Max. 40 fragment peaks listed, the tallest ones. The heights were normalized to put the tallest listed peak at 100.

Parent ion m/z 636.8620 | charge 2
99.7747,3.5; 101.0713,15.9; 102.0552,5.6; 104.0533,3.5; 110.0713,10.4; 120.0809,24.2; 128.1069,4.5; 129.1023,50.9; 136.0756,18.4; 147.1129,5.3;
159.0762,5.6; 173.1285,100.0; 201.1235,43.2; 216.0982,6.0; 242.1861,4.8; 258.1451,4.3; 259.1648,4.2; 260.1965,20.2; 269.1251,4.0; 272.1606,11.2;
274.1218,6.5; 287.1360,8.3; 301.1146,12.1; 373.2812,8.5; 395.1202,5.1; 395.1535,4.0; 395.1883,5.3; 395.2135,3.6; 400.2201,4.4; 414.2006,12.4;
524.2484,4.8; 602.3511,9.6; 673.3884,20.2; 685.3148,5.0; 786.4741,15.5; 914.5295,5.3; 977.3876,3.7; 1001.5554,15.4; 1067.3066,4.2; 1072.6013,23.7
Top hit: SIASQIANDLKL, 0.99
Modifications: none
Precursor mass error: +0.7 ppm
Cleavages seen: 8 of 11
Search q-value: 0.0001
Interpreted peaks: {"a_2": 173.1285, "b_2": 201.1235, "y_10": 1072.6013, "y_6": 673.3884, "y_2": 260.1965, "immonium Q": 101.0713, "y_7": 786.4741, "y_9": 1001.5554, "internal-IAND": 414.2006, "internal-AND": 301.1146, "b_3": 272.1606, "y_5": 602.3511, "y_3": 373.2812, "internal-ASQ": 287.1360, "internal-SQ": 216.0982, "internal-AS": 159.0762, "y_8": 914.5295, "y_2-H2O": 242.1861, "internal-IASQ": 400.2201, "internal-ASQ-H2O": 269.1251}

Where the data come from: Origin (species): Schistosoma mansoni. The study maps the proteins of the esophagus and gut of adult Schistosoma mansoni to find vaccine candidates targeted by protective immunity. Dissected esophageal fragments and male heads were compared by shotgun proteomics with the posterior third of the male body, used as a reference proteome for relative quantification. Sample conditions: material: esophageal fragment; time: adult, 45 days after mouse infection. The protease here was trypsin.